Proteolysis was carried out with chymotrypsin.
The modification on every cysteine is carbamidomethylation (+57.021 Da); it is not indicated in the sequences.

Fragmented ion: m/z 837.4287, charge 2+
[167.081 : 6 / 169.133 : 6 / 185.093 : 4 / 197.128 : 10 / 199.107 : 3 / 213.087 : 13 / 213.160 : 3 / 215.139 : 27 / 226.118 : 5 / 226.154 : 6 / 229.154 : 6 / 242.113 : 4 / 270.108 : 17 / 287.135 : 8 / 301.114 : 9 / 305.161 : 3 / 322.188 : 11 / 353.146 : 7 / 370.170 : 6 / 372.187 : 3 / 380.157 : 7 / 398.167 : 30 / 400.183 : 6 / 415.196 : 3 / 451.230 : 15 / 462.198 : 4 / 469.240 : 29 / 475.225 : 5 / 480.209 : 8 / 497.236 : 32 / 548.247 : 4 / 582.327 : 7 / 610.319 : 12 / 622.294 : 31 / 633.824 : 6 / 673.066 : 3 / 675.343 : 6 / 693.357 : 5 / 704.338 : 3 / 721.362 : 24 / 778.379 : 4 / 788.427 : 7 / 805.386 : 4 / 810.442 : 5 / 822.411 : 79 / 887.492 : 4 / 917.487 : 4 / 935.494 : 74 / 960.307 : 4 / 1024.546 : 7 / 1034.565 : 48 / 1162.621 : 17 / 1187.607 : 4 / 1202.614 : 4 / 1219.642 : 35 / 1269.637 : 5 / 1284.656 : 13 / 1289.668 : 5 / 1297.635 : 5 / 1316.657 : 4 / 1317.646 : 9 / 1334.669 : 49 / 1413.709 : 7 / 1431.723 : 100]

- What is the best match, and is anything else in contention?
  ELPDGQVITVGNERF, 99%

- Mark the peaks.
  [(185.093, "int(PD-28)"), (213.087, "int(PD)"), (213.160, "int(VI)"), (215.139, "a2"), (270.108, "int(PDG)"), (301.114, "int(DGQ)"), (305.161, "y2-17"), (322.188, "y2"), (372.187, "int(TVGN)"), (398.167, "int(PDGQ)"), (400.183, "int(DGQV)"), (451.230, "y3"), (497.236, "int(PDGQV)"), (548.247, "y4-17"), (610.319, "y11^2+"), (622.294, "y5"), (704.338, "y6-17"), (721.362, "y6"), (805.386, "y7-17"), (822.411, "y7"), (917.487, "y8-18"), (935.494, "y8"), (1034.565, "y9"), (1162.621, "y10"), (1202.614, "y11-17"), (1219.642, "y11"), (1316.657, "y12-18"), (1317.646, "y12-17"), (1334.669, "y12"), (1413.709, "y13-18"), (1431.723, "y13")]

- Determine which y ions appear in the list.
  y2, y3, y5, y6, y7, y8, y9, y10, y11, y12 and y13.

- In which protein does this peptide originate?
  Actin-1 (act-1, P0DM41), residues 242 to 256 (not unique: other genes encoding it, 2).